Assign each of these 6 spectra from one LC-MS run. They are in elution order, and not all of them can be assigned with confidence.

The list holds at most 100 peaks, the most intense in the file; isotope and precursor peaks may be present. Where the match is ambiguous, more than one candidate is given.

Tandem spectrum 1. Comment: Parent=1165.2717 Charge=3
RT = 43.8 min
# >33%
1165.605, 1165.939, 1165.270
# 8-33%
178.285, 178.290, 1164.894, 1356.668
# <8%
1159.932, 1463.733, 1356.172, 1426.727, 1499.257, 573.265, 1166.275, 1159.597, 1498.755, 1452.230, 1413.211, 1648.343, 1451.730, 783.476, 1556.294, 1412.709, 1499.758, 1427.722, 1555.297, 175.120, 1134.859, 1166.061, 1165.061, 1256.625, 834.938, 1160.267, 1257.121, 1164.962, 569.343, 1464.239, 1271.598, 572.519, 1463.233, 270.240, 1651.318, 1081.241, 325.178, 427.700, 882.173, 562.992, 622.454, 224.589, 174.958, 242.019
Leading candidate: AKNALATIAQAQE[Methyl]ESLGDNKPADDLLNLEGVDR, 15% or AKNALATIAQAQEE[Methyl]SLGDNKPADDLLNLEGVDR, 15% or AKNALATIAQAQEESLGD[Methyl]NKPADDLLNLEGVDR, 5%
Positional isomers that this scan does not fully resolve.
Measured neutral mass: 3492.793 Da
Peaks accounted for (first sequence): 175.120 [y1+]; 569.343 [b6+]; 783.476 [b8+]; 834.938 [y15++]; 1159.597 [precursor-NH3+++]; 1159.932 [precursor-NH3+++ M+1]; 1160.267 [precursor-NH3+++ M+2]; 1165.270 [precursor+++]; 1165.605 [precursor+++ M+1]; 1165.939 [precursor+++ M+2]; 1166.275 [precursor+++ M+3]; 1256.625 [y23++]; 1257.121 [y23++ M+1]; 1356.172 [y25++]; 1356.668 [y25++ M+1]; 1412.709 [y26++]; 1413.211 [y26++ M+1]; 1426.727 [y13+]; 1427.722 [y13+ M+1]; 1463.233 [y27++]; 1463.733 [y27++ M+1]; 1464.239 [y27++ M+2]; 1498.755 [y28++]; 1499.257 [y28++ M+1]; 1499.758 [y28++ M+2]; 1555.297 [y29++]

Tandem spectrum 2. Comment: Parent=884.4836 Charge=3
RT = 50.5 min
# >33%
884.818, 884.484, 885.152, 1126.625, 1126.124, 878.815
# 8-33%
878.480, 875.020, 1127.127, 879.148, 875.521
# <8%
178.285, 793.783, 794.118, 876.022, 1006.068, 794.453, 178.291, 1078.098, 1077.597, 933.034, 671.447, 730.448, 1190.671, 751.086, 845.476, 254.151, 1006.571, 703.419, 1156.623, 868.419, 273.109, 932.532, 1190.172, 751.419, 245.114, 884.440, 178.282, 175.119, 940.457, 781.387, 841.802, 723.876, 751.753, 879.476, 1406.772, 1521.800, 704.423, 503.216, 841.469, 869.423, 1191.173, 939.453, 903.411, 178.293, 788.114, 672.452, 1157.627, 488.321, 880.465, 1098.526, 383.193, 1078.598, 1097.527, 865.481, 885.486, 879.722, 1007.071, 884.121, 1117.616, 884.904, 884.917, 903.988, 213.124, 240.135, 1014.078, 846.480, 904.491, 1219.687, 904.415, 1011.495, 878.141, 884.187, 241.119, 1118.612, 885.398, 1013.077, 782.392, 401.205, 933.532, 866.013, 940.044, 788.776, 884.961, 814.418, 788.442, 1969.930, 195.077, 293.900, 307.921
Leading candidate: E[Methyl]EKPE[Methyl]FDPILLRPVDDLELTVR, 45% or EE[Methyl]KPE[Methyl]FDPILLRPVDDLELTVR, 45%
Positional isomers that this scan does not fully resolve.
Measured neutral mass: 2650.429 Da
Peaks accounted for (first sequence): 175.119 [y1+]; 241.119 [b4-NH3++]; 245.114 [a2+]; 273.109 [b2+]; 383.193 [b3-H2O+]; 401.205 [b3+]; 488.321 [y4+]; 503.216 [PE[Methyl]FD internal]; 730.448 [y6+]; 751.086 [y19+++]; 751.419 [y19+++ M+1]; 751.753 [y19+++ M+2]; 793.783 [y20+++]; 794.118 [y20+++ M+1]; 794.453 [y20+++ M+2]; 845.476 [y7+]; 846.480 [y7+ M+1]; 866.013 [y15-H2O++]; 875.020 [y15++]; 875.521 [y15++ M+1]; 876.022 [y15++ M+2]; 878.480 [precursor-H2O+++]; 878.815 [precursor-H2O+++ M+1]; 879.148 [precursor-H2O+++ M+2]; 879.476 [precursor-H2O+++ M+3]; 884.484 [precursor+++]; 884.818 [precursor+++ M+1]; 903.411 [b7+]; 903.988 [b15++]; 904.415 [b7+ M+1]; 904.491 [b15++ M+1]; 932.532 [y16++]; 933.034 [y16++ M+1]; 933.532 [y16++ M+2]; 1006.068 [y17++]; 1006.571 [y17++ M+1]; 1007.071 [y17++ M+2]; 1077.597 [y18++]; 1078.098 [y18++ M+1]; 1078.598 [y18++ M+2]; 1117.616 [y19-NH3++]; 1126.124 [y19++]; 1126.625 [y19++ M+1]; 1127.127 [y19++ M+2]; 1156.623 [y10+]; 1157.627 [y10+ M+1]; 1190.172 [y20++]; 1190.671 [y20++ M+1]; 1191.173 [y20++ M+2]

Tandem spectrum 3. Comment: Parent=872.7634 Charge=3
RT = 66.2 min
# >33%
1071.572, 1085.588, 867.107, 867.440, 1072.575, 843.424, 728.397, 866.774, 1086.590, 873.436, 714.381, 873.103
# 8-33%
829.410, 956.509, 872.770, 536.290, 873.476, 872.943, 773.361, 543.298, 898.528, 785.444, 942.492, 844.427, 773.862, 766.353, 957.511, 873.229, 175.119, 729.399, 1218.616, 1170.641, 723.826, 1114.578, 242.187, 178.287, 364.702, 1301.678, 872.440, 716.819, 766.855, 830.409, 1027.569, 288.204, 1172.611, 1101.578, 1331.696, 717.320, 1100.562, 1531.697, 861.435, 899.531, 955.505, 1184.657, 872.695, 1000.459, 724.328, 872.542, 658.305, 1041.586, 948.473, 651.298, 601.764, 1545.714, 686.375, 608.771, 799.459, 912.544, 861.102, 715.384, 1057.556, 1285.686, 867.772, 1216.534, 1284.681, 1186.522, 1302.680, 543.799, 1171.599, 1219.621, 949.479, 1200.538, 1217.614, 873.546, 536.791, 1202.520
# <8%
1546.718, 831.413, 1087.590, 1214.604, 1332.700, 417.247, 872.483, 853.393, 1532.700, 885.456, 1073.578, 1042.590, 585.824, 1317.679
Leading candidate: no reliable match
Measured neutral mass: 2615.268 Da

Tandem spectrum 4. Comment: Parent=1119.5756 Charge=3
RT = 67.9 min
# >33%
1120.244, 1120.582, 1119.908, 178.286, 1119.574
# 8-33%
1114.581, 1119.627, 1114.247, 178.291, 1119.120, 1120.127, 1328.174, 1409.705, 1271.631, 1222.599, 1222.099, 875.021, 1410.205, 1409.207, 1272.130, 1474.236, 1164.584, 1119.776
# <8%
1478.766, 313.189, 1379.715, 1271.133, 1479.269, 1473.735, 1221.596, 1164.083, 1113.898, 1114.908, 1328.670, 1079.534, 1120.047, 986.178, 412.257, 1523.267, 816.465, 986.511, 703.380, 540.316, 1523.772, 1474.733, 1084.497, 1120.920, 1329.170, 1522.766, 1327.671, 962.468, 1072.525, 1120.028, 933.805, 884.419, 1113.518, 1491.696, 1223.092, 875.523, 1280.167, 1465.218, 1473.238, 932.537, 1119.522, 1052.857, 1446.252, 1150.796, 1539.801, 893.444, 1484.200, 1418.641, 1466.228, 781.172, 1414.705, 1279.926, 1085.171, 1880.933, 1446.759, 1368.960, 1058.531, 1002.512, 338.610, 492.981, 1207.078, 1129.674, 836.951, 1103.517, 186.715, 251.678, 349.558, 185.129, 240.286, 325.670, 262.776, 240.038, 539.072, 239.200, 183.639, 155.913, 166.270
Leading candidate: IAQVQYLVDGLEEIGVVC[Propionamide]QQAGGHAAFVDAGK, 30%
Measured neutral mass: 3355.705 Da
Peaks accounted for: 185.129 [b2+]; 313.189 [b3+]; 412.257 [b4+]; 540.316 [b5+]; 703.380 [b6+]; 816.465 [b7+]; 893.444 [y18++]; 1113.898 [precursor-NH3+++]; 1119.574 [precursor+++]; 1119.908 [precursor+++ M+1]; 1164.083 [y23++]; 1164.584 [y23++ M+1]; 1221.596 [y24++]; 1222.099 [y24++ M+1]; 1222.599 [y24++ M+2]; 1223.092 [y24++ M+3]; 1271.133 [y25++]; 1271.631 [y25++ M+1]; 1272.130 [y25++ M+2]; 1327.671 [y26++]; 1409.207 [y27++]; 1409.705 [y27++ M+1]; 1410.205 [y27++ M+2]; 1473.238 [y28++]; 1473.735 [y28++ M+1]; 1474.236 [y28++ M+2]; 1474.733 [y28++ M+3]; 1522.766 [y29++]; 1523.267 [y29++ M+1]; 1523.772 [y29++ M+2]

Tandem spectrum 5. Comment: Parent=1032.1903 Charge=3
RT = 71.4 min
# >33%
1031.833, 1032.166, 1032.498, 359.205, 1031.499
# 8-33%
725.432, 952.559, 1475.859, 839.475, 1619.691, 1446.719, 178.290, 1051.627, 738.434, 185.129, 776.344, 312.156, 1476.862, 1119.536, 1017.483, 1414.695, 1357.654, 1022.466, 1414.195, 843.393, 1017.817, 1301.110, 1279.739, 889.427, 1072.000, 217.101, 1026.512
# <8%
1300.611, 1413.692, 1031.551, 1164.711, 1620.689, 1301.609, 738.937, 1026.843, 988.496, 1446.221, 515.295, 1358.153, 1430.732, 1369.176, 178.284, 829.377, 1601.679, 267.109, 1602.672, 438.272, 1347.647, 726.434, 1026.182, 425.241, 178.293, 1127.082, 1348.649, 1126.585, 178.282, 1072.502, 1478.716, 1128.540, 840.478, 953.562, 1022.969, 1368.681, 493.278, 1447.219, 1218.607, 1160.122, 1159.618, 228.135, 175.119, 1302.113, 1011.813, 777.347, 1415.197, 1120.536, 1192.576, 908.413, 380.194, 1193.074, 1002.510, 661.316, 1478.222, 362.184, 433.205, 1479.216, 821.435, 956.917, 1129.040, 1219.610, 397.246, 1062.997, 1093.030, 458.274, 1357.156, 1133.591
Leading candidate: unassigned
Measured neutral mass: 3093.549 Da

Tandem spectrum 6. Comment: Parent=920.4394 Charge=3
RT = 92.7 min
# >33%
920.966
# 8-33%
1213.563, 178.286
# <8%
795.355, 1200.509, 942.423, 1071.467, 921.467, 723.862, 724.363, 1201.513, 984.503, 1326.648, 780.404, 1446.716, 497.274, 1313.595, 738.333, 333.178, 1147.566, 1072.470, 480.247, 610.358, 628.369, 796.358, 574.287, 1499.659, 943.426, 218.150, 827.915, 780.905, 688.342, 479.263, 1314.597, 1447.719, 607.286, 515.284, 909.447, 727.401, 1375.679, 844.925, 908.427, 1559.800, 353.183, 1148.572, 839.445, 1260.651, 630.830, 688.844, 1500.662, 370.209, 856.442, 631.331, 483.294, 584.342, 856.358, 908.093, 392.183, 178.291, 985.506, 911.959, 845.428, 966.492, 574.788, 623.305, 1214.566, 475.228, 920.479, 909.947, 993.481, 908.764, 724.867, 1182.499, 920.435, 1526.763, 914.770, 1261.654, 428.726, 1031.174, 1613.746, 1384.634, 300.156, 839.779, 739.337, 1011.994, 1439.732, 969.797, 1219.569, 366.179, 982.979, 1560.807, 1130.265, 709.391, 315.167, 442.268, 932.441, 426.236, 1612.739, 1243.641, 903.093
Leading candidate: QQILTE[Methyl]EQYLDALEEFGDE[Methyl]FDAK, 85%
Monoisotopic mass: 2758.2861 Da; Error: +3.7 ppm; Bonds covered: 19 of 22; Measured neutral mass: 2758.296 Da
Peaks accounted for: 218.150 [y2+]; 300.156 [LDA internal]; 315.167 [y3-H2O+]; 333.178 [y3+]; 353.183 [b3-NH3+]; 370.209 [b3+]; 392.183 [YLD internal]; 480.247 [y4+]; 483.294 [b4+]; 584.342 [b5+]; 623.305 [y5+]; 709.391 [b6-H2O+]; 727.401 [b6+]; 738.333 [y6+]; 739.337 [y6+ M+1]; 795.355 [y7+]; 796.358 [y7+ M+1]; 856.442 [b7+]; 914.770 [precursor-NH3+++]; 920.435 [precursor+++]; 942.423 [y8+]; 943.426 [y8+ M+1]; 966.492 [b8-H2O+]; 984.503 [b8+]; 985.506 [b8+ M+1]; 1071.467 [y9+]; 1072.470 [y9+ M+1]; 1147.566 [b9+]; 1148.572 [b9+ M+1]; 1182.499 [y10-H2O+]; 1200.509 [y10+]; 1201.513 [y10+ M+1]; 1260.651 [b10+]; 1261.654 [b10+ M+1]; 1313.595 [y11+]; 1314.597 [y11+ M+1]; 1375.679 [b11+]; 1384.634 [y12+]; 1446.716 [b12+]; 1447.719 [b12+ M+1]; 1499.659 [y13+]; 1500.662 [y13+ M+1]; 1559.800 [b13+]; 1560.807 [b13+ M+1]; 1612.739 [y14+]; 1613.746 [y14+ M+1]

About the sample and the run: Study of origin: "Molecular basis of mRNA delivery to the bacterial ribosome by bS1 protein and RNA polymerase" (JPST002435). Origin (species): Escherichia coli. Protein digestion was performed with trypsin. The spectra come from Orbitrap Fusion Lumos, and fragmentation was by HCD.